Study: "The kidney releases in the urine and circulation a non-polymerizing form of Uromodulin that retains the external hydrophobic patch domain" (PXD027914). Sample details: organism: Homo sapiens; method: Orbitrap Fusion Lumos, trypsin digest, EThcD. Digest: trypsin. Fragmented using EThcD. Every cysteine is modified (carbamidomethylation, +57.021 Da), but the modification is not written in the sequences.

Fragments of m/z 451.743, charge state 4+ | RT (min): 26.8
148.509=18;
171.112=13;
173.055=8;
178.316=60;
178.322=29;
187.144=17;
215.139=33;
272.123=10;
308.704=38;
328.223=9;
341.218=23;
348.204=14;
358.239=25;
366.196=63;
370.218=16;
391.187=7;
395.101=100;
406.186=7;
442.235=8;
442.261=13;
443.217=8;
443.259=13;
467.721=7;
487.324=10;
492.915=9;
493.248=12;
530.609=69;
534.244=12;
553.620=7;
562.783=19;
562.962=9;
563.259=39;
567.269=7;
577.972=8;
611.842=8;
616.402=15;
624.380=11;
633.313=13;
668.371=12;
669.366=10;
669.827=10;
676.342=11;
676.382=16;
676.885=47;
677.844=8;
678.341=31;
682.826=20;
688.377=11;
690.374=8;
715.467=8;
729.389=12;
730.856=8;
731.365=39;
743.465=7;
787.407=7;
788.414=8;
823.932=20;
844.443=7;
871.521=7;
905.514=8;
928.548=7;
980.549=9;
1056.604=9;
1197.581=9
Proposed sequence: TIILVDAQGQHSGTHAR
Match probability: 99%
Modified residues: none; Explained intensity: 23%; Cleavages seen: 11 of 16; Residues whose order the peaks leave open: L4-D6, H11-G13, T14-H15
Ions assigned:
  187.14 a2
  215.14 b2
  328.22 b3
  467.72 z9^2+
  492.92 y14^3+
  493.25 y14^3+ isotope
  530.61 y15^3+
  562.96 z16^3+
  567.27 z11^2+
  669.37 c13^2+
  730.86 z14^2+
  743.47 c7
  787.41 z15^2+
  788.41 c15^2+
  823.93 c16^2+
  871.52 c8
  928.55 c9
  1056.60 c10